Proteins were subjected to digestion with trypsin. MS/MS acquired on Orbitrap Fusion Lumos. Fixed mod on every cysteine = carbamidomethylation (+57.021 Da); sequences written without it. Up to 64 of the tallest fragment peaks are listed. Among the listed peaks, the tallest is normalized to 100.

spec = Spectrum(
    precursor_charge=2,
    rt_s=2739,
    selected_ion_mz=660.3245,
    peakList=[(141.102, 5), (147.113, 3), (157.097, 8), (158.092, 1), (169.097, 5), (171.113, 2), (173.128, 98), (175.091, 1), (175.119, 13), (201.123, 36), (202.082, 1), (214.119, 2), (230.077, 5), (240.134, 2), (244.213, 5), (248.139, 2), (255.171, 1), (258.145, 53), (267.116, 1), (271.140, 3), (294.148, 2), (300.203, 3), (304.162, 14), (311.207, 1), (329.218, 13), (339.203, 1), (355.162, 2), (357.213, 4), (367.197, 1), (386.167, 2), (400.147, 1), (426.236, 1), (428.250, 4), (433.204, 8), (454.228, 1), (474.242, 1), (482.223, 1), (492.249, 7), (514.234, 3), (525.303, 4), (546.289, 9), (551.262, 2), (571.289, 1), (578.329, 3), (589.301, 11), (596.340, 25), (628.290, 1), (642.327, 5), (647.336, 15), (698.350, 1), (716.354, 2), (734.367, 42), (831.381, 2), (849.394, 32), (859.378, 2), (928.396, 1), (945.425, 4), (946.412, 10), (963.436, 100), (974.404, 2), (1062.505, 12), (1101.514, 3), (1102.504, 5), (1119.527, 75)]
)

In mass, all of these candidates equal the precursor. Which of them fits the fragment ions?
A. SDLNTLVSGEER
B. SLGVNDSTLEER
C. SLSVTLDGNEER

Candidate B: SLGVNDSTLEER.

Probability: 99%
Ion assignments: 175.119 is y1 +R, 304.162 is y2 +E, 433.204 is y3 +E, 546.289 is y4 +L, 647.336 is y5 +T, 734.367 is y6 +S, 849.394 is y7 +D, 963.436 is y8 +N, 482.223 is y8++, 1062.505 is y9 +V, 1119.527 is y10 +G, 201.123 is b2 +SL, 258.145 is b3 +G, 357.213 is b4 +V, 158.092 is y1-NH3, 716.354 is y6-H2O, 831.381 is y7-H2O, 945.425 is y8-H2O, 946.412 is y8-NH3, 1101.514 is y10-H2O, 1102.504 is y10-NH3, 551.262 is y10-H2O++, 240.134 is b3-H2O, 339.203 is b4-H2O, 454.228 is b5-NH3, 173.128 is a2, 329.218 is a4, 157.097 is int GV, 171.113 is int LG, 202.082 is int ND-CO, 214.119 is int VN, 230.077 is int ND, 271.140 is int GVN, 386.167 is int GVND